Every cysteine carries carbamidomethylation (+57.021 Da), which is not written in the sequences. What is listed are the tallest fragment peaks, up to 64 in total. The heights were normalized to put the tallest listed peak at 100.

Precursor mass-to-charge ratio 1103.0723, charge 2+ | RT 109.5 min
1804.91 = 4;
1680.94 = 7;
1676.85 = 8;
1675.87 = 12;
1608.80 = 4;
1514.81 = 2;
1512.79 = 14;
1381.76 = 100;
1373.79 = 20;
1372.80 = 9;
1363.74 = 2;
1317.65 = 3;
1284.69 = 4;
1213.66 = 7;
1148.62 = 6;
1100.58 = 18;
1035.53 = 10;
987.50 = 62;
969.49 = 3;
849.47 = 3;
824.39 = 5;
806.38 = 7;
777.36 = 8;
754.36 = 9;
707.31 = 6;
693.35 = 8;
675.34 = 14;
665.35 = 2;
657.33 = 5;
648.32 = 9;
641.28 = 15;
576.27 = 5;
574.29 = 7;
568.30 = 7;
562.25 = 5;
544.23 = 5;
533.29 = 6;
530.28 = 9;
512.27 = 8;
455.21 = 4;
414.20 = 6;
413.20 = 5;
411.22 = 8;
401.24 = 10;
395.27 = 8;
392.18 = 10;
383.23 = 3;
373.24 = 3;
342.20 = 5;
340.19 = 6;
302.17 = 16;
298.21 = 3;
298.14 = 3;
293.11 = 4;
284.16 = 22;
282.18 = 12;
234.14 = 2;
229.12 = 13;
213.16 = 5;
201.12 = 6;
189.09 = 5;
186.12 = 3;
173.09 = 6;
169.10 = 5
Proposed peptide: TSIVEYMPALLPIEDADISK [high]
Modified residues: none; Molecular formula: C99H161N21O33S; Precursor mass error: +0.6 ppm; Intensity explained: 75%; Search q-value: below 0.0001; Protein: Dihydrolipoyl dehydrogenase (lpdA, Q1D4M9); Residues: 200-219; Protein's organism: Myxococcus xanthus; Neutral mass: 2204.130 Da; Order taken from the database: T1-S2, P12-I13, A16-I18, S19-K20
Peak labels: y13 1381.76 | y9 987.50 | b3-H2O 284.16 | y10 1100.58 | b3 302.17 | internal PIEDAD 641.28 | b6-H2O 675.34 | y14 1512.79 | internal VE 229.12 | internal PAL 282.18 | y15 1675.87 | internal VEY 392.18 | b4 401.24 | y6 648.32 | b5 530.28 | b6 693.35 | b5-H2O 512.27 | internal PALL 395.27 | y7 777.36 | y11 1213.66 | b7-H2O 806.38 | internal PIE 340.19 | y5 533.29 | internal SI 201.12 | b7 824.39 | internal PA 169.10 | b2 189.09 | internal IVE 342.20 | internal IV 213.16 | internal PIED 455.21 | y16 1804.91 | internal EY 293.11 | y12 1284.69 | a4 373.24 | internal ALL 298.21 | b4-H2O 383.23 | y9-H2O 969.49 | a6 665.35 | y2 234.14 | y13-H2O 1363.74

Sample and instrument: Sampled organism(s): Myxococcus xanthus DK 1622. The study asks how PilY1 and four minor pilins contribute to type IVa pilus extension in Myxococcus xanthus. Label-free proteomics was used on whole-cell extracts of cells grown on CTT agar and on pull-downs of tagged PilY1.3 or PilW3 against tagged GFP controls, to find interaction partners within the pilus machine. Experimental condition: strain: DK1622 derivative. enzyme=trypsin. The mass spectrometer was Q Exactive.